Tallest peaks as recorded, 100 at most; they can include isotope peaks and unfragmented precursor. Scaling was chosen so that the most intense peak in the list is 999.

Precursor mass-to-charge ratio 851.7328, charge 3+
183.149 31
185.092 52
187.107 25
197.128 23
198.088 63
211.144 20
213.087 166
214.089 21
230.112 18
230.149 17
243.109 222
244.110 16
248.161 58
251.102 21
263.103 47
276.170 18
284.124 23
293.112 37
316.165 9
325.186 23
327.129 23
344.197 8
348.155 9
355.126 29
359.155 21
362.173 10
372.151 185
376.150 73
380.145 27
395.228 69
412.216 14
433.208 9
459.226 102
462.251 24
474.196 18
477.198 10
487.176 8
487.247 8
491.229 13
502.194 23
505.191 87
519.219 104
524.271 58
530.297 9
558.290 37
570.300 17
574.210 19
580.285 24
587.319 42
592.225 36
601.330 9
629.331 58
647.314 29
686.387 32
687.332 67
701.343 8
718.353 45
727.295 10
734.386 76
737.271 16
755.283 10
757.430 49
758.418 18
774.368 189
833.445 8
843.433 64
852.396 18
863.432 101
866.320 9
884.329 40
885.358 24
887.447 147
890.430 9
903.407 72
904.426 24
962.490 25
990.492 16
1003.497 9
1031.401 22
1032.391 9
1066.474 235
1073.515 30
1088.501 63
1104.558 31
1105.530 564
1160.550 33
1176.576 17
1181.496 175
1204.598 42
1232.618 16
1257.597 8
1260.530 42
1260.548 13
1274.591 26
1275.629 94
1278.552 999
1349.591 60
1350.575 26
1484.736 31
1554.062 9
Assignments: 248.161 y2 | 395.228 y3 | 524.271 y4 | 687.332 y5 | 774.368 y6 | 903.407 y7 | 1066.474 y8 | 1181.496 y9 | 1278.552 y10 | 1349.591 y11 | 243.109 b2 | 372.151 b3 | 519.219 b4 | 647.314 b5 | 843.433 b7 | 990.492 b8 | 1105.530 b9 | 1204.598 b10 | 1275.629 b11 | 230.149 y2-H2O | 1260.548 y10-H2O | 355.126 b3-NH3 | 502.194 b4-NH3 | 487.247 b8-NH3²⁺ | 1088.501 b9-NH3 | 185.092 int PD-CO | 197.128 int PV | 213.087 int PD | 251.102 int SY | 263.103 int FD | 276.170 int FK | 284.124 int APD | 293.112 int YE | 344.197 int PVF | 362.173 int VFD | 376.150 int PDY | 380.145 int YES | 433.208 int FDVA | 459.226 int PVFD | 505.191 int PDYE | 558.290 int PVFDV | 592.225 int PDYES | 629.331 int PVFDVA | 755.283 int PDYESY | 214.089 int PD+i | 244.110 b2+i
Proposed peptide: [+57.0215]-GQEFKPVFDVAPDYESYEFTK
Match probability: 70%

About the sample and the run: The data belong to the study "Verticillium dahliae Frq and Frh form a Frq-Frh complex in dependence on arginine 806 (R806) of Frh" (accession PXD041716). In terms of species, the sample is from Verticillium dahliae JR2. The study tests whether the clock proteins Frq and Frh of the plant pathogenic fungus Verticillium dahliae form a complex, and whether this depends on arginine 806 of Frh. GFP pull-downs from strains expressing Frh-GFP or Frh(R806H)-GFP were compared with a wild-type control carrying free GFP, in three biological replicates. Sample conditions: strain: JR2; material: mycelium; medium: simulated xylem medium; time: 2 days; extract: GFP pull-down eluate. Protease for the digest: trypsin. The instrument in this experiment was Q Exactive HF. Fragments with a clear isotope pattern were recalculated as singly charged ions.